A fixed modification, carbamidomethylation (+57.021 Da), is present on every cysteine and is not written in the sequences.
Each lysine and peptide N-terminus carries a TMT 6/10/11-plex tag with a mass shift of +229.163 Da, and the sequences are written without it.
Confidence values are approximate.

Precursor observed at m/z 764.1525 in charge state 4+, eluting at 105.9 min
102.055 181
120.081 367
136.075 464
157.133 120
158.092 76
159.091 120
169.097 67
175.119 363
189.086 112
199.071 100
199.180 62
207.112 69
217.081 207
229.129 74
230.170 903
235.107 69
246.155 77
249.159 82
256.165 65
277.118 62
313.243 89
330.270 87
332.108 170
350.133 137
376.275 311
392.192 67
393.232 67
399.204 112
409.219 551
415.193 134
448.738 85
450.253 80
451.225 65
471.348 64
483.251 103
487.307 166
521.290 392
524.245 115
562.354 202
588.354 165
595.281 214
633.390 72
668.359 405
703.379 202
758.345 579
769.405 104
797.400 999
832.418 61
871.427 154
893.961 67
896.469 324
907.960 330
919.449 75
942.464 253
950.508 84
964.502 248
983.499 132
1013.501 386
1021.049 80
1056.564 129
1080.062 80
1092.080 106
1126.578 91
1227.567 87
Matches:
#1 YGAFEVSEDTEKLIAAIYADYAR: 0.99
Chemical formula: C134[13C]8H215N29[15N]2O43
Calculated monoisotopic mass: 3052.5799 Da
Precursor mass error: +0.3 ppm
Matched intensity: 83%
Bonds covered: 19 of 22
Taxon: Mus musculus
Peak labels:
102.055 181 immonium E
120.081 367 immonium F
136.075 464 immonium Y
157.133 120 unknown
158.092 76 y1-NH3
159.091 120 unknown
169.097 67 unknown
175.119 363 y1
189.086 112 SE-CO internal
199.071 100 SE-H2O internal
199.180 62 unknown
207.112 69 YA-CO internal
217.081 207 SE internal
229.129 74 y2-NH3
230.170 903 cleaved tag
235.107 69 YA internal
246.155 77 y2
249.159 82 unknown
256.165 65 IAA internal
277.118 62 FE internal
313.243 89 unknown
330.270 87 unknown
332.108 170 SED internal
350.133 137 YAD internal
376.275 311 unknown
392.192 67 y3-NH3
393.232 67 b1
399.204 112 unknown
409.219 551 y3
415.193 134 unknown
448.738 85 unknown
450.253 80 b2
451.225 65 unknown
471.348 64 KL internal
483.251 103 unknown
487.307 166 EK internal
521.290 392 b3
524.245 115 y4
562.354 202 unknown
588.354 165 TEK internal
595.281 214 y5
633.390 72 unknown
668.359 405 b4
703.379 202 DTEK internal
758.345 579 y6
769.405 104 a5
797.400 999 b5
832.418 61 unknown
871.427 154 y7
893.961 67 unknown
896.469 324 b6
907.960 330 b12^2
919.449 75 unknown
942.464 253 y8
950.508 84 unknown
964.502 248 b13^2
983.499 132 b7
1013.501 386 y9
1021.049 80 b14^2
1056.564 129 b15^2
1080.062 80 unknown
1092.080 106 b16^2
1126.578 91 y10
1227.567 87 b9

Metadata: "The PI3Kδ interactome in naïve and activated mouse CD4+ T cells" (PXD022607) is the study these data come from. The analysed material came from Mus musculus. Cleaved with trypsin. Spectra from Q Exactive Plus, fragmentation method HCD.